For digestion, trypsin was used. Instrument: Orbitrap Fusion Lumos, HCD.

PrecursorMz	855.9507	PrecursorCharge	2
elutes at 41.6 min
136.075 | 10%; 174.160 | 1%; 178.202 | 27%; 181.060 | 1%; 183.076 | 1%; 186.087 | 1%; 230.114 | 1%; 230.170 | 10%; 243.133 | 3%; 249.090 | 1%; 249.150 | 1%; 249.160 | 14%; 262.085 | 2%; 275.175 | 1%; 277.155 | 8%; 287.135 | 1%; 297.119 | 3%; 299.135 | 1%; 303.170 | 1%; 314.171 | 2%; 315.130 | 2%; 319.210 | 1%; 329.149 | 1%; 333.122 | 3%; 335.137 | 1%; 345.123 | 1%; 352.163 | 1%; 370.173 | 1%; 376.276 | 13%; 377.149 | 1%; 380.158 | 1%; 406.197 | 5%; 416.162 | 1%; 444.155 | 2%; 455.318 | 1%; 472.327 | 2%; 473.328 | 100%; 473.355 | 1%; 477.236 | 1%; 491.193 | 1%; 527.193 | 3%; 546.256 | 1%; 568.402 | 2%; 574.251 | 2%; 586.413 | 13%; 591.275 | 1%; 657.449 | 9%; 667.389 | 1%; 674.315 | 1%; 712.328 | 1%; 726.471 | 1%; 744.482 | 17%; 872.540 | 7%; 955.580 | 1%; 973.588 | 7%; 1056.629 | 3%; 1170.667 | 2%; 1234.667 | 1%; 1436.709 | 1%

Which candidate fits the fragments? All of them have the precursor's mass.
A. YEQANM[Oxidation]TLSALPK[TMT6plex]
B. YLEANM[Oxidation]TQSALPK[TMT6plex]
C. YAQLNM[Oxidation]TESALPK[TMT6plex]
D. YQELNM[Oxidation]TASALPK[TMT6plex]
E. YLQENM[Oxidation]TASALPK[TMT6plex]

Option B: YLEANM[Oxidation]TQSALPK[TMT6plex]. Ion matches (b and y): 5 for A, 12 for B, 5 for C, 5 for D and 6 for E.

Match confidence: 0.99
Peak labels: imm(Y) (136.075), int AN (186.087), int TQ (230.114), whole tag (230.170), int LE (243.133), int M[Oxidation]T (249.090), a2 (249.160), int NM[Oxidation] (262.085), b2 (277.155), int QSA (287.135), int EAN-18 (297.119), int LEA (314.171), int EAN (315.130), int ANM[Oxidation] (333.122), y1 (376.276), int M[Oxidation]TQ (377.149), b3 (406.197), y2-18 (455.318), y2 (473.328), b4 (477.236), int NM[Oxidation]TQ (491.193), y3-18 (568.402), b5-17 (574.251), y3 (586.413), b5 (591.275), y4 (657.449), b6-64 (674.315), y5-18 (726.471), y5 (744.482), y6 (872.540), y7-18 (955.580), y7 (973.588), y8-64 (1056.629), y9-64 (1170.667), y9 (1234.667)